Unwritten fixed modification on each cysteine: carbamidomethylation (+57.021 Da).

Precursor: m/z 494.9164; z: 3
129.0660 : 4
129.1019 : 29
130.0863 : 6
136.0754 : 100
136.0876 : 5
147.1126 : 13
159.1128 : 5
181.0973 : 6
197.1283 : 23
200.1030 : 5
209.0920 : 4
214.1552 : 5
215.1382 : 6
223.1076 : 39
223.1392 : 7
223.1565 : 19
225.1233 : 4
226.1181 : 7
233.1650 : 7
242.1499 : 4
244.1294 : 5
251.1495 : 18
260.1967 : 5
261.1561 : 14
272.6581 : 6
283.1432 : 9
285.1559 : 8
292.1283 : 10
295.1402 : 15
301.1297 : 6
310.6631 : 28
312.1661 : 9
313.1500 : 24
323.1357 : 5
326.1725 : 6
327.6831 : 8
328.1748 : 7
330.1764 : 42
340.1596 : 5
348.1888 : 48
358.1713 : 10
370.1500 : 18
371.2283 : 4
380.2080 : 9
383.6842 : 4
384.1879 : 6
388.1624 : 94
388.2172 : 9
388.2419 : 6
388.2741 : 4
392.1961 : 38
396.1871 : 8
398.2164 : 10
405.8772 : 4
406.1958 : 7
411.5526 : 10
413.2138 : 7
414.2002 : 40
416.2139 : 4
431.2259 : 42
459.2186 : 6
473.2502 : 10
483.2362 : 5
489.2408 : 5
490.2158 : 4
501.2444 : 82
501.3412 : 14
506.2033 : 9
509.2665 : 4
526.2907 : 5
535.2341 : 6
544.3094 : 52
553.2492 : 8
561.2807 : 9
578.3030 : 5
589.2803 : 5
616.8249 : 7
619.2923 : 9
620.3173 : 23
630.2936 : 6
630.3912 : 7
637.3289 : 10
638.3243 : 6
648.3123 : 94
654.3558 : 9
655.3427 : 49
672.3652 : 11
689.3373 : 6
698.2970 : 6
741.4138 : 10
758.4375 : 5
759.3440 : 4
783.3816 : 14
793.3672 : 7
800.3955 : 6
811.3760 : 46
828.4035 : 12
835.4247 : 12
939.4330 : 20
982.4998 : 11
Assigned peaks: none
Plausible peptides: no reliable match

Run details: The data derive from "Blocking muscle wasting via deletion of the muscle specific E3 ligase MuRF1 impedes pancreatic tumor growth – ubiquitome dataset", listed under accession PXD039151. The sample was taken from Mus musculus. Proteolysis: trypsin. The instrument in this experiment was Orbitrap Fusion Lumos; ions were fragmented by HCD.